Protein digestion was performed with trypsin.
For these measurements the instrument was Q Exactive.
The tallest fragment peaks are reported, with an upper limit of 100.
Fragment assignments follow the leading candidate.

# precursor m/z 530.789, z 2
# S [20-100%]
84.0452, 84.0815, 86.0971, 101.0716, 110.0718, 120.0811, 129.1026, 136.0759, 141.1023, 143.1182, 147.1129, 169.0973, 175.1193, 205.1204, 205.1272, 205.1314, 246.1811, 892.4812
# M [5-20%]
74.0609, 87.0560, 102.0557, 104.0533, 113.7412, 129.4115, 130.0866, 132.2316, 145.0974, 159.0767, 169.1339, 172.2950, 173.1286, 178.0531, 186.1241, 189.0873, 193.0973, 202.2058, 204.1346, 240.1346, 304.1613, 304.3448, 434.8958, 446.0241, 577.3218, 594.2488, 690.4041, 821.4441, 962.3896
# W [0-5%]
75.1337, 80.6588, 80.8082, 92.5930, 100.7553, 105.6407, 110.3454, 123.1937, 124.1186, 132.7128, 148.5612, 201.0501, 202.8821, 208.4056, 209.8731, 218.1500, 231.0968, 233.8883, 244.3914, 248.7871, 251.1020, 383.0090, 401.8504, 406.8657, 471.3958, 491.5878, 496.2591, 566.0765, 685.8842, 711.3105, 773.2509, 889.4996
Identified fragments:
  147.1129 y1 +K
  246.1811 y2 +V
  577.3218 y5 +TTE
  690.4041 y6 +L
  821.4441 y7 +M
  892.4812 y8 +A
  169.0973 b2 +AP
  240.1346 b3 +A
  129.1026 y1-H2O
  130.0866 y1-NH3
  141.1023 a2
  74.0609 imm(T)
  84.0452 imm(E-H2O)
  84.0815 imm(K-NH3)
  86.0971 imm(L/I)
  102.0557 imm(E)
  104.0533 imm(M)
What it could be:
1. APAMLTTEVK 99%
Chemical formula: C46H81N11O15S; Monoisotopic mass: 1059.5634 Da; Intensity explained: 48%; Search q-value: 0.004; Measured neutral mass: 1059.563 Da